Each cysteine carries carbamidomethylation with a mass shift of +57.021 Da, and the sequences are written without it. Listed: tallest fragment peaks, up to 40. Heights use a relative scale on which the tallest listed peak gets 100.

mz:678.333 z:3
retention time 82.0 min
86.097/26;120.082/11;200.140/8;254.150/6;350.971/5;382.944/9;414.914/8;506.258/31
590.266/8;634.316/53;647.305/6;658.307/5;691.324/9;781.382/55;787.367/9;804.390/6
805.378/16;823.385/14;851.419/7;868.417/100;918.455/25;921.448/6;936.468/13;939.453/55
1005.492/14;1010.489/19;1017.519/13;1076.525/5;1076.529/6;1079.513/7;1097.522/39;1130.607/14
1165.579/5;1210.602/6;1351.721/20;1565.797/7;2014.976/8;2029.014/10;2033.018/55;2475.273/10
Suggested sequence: ASLSTESFISAASFQETTR
Match confidence: firm, 99%
Modified residues: none | Monoisotopic mass: 2031.9749 Da | Backbone bonds with an ion: 8 of 18 | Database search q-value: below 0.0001 | Protein: DNA-directed RNA polymerase subunit beta' (rpoC, Q3K5Y2) | Protein positions: 1312-1330
Marked peaks: L/I immonium at 86.097 | F immonium at 120.082 | b3-H2O at 254.150 | y4 at 506.258 | y5 at 634.316 | b7-H2O at 658.307 | y6 at 781.382 | b8-H2O at 805.378 | b8 at 823.385 | y7 at 868.417 | b9-H2O at 918.455 | y8-H2O at 921.448 | b9 at 936.468 | y8 at 939.453 | b10-H2O at 1005.492 | y9 at 1010.489 | b11-H2O at 1076.525 | y10-H2O at 1079.513 | y10 at 1097.522 | b12 at 1165.579 | y11 at 1210.602

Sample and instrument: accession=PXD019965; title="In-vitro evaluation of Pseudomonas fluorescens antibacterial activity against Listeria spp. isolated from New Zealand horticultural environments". Sample organism: Pseudomonas fluorescens. Digestion enzyme: trypsin. Measurements were performed with TripleTOF 6600 as the instrument.